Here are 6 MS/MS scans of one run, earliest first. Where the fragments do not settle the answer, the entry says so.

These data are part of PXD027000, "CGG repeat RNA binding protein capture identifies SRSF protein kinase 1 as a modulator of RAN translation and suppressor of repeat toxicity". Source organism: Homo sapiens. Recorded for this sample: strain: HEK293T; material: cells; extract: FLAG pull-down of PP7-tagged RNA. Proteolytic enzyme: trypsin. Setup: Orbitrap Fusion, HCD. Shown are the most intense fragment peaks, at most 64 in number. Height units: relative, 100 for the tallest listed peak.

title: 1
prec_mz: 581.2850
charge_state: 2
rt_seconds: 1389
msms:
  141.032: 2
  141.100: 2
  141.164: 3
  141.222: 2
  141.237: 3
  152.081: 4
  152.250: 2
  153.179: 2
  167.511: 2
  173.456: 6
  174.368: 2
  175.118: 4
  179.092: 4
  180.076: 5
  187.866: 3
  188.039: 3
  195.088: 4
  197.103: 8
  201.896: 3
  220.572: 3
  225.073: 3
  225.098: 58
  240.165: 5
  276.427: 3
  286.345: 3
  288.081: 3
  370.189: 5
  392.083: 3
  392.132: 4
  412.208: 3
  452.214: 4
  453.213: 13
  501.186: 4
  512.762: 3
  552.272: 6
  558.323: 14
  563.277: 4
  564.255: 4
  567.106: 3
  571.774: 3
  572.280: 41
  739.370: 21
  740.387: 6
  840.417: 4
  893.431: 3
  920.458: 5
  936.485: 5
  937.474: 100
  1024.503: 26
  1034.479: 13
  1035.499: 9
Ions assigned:
739.370: y6
370.189: y6^2
840.417: y7 +T
937.474: y8 +P
1024.503: y9 +S
225.098: b2 +HS
197.103: a2
572.280: p-H2O^2
Plausible peptides:
* HSPTPQQSNR[Label:13C(6)15N(4)]: likely
Precursor neutral mass: 1160.555 Da

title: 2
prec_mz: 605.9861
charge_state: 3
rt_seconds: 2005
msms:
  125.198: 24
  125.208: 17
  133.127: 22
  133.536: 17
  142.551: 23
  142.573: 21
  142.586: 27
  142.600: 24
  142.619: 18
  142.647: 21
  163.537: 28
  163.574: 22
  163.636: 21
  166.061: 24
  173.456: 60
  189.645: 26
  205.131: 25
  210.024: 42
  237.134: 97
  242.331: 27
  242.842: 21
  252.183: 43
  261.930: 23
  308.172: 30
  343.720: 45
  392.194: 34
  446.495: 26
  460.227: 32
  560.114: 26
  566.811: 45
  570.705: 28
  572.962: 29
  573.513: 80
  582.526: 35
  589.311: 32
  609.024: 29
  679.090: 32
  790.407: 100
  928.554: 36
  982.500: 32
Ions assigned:
252.183: y2 +TK[Label:2H(4)]
982.500: y9
790.407: y15^2
572.962: y16^3 +H
237.134: b2 +VH
308.172: b3 +A
133.127: y1-H2O
Plausible peptides:
* VHAAADK[Label:2H(4)]HNSVEDSVTK[Label:2H(4)]: possible
Precursor neutral mass: 1814.936 Da

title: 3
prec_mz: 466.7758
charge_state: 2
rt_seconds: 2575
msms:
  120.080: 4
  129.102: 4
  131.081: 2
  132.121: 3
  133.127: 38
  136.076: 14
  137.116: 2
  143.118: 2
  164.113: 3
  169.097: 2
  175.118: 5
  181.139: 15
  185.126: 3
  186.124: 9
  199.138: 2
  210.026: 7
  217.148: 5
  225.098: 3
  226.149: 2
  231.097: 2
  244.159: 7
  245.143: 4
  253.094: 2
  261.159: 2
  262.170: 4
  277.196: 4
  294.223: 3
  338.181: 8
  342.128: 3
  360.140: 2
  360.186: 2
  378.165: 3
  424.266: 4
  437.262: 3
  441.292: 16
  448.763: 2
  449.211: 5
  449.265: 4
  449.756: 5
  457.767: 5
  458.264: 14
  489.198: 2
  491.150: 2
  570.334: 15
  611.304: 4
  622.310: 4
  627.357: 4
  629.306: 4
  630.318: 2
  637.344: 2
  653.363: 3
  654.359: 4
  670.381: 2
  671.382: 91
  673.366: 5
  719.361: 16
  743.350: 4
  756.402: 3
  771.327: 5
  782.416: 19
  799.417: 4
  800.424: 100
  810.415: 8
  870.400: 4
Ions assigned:
181.139: y1 +R[Label:13C(6)]
294.223: y2 +L
441.292: y3 +F
570.334: y4 +E
671.382: y5 +T
800.424: y6 +E
262.170: b2 +K[Label:2H(4)]E
164.113: y1-NH3
277.196: y2-NH3
424.266: y3-NH3
654.359: y5-NH3
782.416: y6-H2O
244.159: b2-H2O
245.143: b2-NH3
457.767: p-H2O^2
458.264: p-NH3^2
231.097: int. ET
261.159: int. FL
342.128: int. ETE-H2O
360.140: int. ETE
378.165: int. TEF
120.080: Imm-F
Plausible peptides:
* K[Label:2H(4)]ETEFLR[Label:13C(6)]: confident
Modifications: a SILAC label on K1 and a heavy SILAC label on R7 | Molecular formula: C35[13C]6H63[2H]4N11O13 | Precursor mass error: -0.2 ppm | Precursor neutral mass: 931.537 Da

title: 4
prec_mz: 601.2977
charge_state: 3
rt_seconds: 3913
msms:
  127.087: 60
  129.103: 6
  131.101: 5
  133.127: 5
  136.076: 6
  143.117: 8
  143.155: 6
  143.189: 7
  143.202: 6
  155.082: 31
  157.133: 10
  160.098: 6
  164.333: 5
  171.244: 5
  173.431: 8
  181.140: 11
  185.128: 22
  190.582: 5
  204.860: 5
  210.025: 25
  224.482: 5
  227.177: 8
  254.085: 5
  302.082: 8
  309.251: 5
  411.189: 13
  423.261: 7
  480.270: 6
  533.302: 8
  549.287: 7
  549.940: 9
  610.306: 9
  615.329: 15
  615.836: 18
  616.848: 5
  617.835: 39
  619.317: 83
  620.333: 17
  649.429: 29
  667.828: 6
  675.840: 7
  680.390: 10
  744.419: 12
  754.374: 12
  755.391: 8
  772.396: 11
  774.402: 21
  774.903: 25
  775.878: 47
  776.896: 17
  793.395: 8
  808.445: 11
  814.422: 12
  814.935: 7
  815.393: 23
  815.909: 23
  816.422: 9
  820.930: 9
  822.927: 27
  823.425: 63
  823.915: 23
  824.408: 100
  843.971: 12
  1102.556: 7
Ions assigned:
185.128: y1 +R[Label:13C(6)15N(4)]
754.374: y6
619.317: y10^2
775.878: y13^2 +PTD
824.408: y14^2 +P
549.940: y14^3
155.082: b2 +GP
610.306: y10-H2O^2
667.828: y11-H2O^2
815.393: y14-H2O^2
127.087: a2
411.189: int. PPTD
136.076: Imm-Y
Plausible peptides:
* GPPPTDPYGR[Label:13C(6)15N(4)]PPPYDR[Label:13C(6)15N(4)]: likely
Precursor neutral mass: 1800.871 Da

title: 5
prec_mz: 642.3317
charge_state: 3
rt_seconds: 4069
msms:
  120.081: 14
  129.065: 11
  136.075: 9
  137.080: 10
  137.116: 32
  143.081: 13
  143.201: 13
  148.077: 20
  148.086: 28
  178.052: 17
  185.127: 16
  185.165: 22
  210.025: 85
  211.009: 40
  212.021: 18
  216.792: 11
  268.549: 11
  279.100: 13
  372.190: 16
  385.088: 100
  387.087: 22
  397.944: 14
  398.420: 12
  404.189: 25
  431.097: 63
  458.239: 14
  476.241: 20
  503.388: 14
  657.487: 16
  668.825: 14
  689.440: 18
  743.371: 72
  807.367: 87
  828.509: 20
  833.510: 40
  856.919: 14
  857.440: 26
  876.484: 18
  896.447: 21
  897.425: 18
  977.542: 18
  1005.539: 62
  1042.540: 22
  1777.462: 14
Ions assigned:
185.127: y1 +R[Label:13C(6)15N(4)]
476.241: y3 +YQ
807.367: y6 +PSM[Oxidation]
404.189: y6^2
856.919: y14^2
876.484: b8
1005.539: b9 +E
458.239: y3-H2O
743.371: y6-CH4SO
372.190: y6-CH4SO^2
185.165: a2
977.542: a9
136.075: Imm-Y
Plausible peptides:
* VLSR[Label:13C(6)15N(4)]PNAQELPSM[Oxidation]YQR[Label:13C(6)15N(4)]: likely
Precursor neutral mass: 1923.973 Da

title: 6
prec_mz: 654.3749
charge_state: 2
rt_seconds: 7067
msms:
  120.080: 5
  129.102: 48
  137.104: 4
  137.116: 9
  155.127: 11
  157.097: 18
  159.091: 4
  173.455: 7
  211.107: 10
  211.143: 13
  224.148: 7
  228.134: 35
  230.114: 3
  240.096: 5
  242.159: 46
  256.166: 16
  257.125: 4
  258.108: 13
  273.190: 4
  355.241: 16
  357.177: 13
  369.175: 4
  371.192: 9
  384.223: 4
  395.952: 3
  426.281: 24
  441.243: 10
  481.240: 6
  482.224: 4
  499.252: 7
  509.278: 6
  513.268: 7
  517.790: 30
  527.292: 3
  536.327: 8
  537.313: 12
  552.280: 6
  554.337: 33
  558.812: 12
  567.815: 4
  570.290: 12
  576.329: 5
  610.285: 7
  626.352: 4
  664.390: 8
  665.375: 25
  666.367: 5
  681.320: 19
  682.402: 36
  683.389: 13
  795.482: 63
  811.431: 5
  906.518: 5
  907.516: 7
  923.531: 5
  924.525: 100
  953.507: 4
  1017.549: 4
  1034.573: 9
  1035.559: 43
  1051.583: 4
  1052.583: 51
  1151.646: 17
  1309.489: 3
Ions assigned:
155.127: y1 +K[Label:13C(6)15N(2)]
242.159: y2 +S
355.241: y3 +I
426.281: y4 +A
554.337: y5 +Q
682.402: y6 +Q
795.482: y7 +L
924.525: y8 +E
1052.583: y9 +Q
1151.646: y10 +V
576.329: y10^2
157.097: b2 +GV
256.166: b3 +V
384.223: b4 +Q
513.268: b5 +E
626.352: b6 +L
953.507: b9 +QQA
137.116: y1-H2O
224.148: y2-H2O
536.327: y5-H2O
537.313: y5-NH3
664.390: y6-H2O
665.375: y6-NH3
906.518: y8-H2O
1034.573: y9-H2O
1035.559: y9-NH3
517.790: y9-H2O^2
567.815: y10-NH3^2
129.102: a2
228.134: int. VQ
230.114: int. QE-CO
240.096: int. QE-H2O
257.125: int. QQ
258.108: int. QE
357.177: int. VQE
371.192: int. QEL
441.243: int. LQQA
499.252: int. QELQ
Plausible peptides:
* GVVQELQQAISK[Label:13C(6)15N(2)]: confident
Modifications: a heavy SILAC label on K12 | Molecular formula: C50[13C]6H98N14[15N]2O19 | Precursor mass error: +1.2 ppm | Precursor neutral mass: 1306.735 Da